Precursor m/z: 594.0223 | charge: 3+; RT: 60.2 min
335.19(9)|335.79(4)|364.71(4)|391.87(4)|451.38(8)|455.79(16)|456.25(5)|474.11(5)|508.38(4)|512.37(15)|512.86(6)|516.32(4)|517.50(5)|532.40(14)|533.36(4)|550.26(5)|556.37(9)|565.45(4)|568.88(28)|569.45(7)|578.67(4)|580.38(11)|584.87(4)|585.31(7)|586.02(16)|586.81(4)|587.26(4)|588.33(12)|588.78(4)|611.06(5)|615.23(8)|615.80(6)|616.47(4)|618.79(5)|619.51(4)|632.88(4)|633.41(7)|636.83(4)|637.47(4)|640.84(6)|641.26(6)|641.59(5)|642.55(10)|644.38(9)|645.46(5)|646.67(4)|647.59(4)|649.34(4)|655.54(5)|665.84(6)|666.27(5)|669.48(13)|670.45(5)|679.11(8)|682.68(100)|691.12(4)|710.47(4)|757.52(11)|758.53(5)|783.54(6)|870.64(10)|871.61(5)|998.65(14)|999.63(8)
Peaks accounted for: 335.19 is b3^2 | 455.79 is b5^2 | 512.37 is b6^2 | 516.32 is y4 | 532.40 is b2 | 533.36 is b2 13C | 556.37 is y9^2 | 568.88 is b7^2 | 588.33 is parent-H2O^3 | 644.38 is y5 | 645.46 is y5 13C | 669.48 is b3 | 670.45 is b3 13C | 757.52 is y6 | 758.53 is y6 13C | 870.64 is y7 | 871.61 is y7 13C | 998.65 is y8 | 999.63 is y8 13C
Rank 1: (+304.21)-VQHIQLLQQNVR
Reliability: 99%
Mods: a TMTpro tag on the N-terminus
Chemical formula: C72[13C]7H135N23[15N]2O21
Theoretical neutral mass: 1779.0440 Da
Precursor error: +0.6 ppm
Intensity explained: 36%
Bonds covered: 7 of 11
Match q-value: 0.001
Precursor neutral mass: 1779.045 Da
Residues whose order the peaks leave open: V1-Q2, Q9-R12

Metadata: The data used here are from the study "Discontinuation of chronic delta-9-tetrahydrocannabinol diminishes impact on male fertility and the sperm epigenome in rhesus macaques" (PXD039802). Sampled organism(s): Macaca mulatta. Recorded for this sample: run type: fraction series; material: seminal fluid; mixed conditions: pre-THC, moderate THC, heavy THC and post-discontinuation samples plus pooled reference. Digestion protease: trypsin. The instrument was Orbitrap Fusion. Fragment tolerance: 0.5 m/z.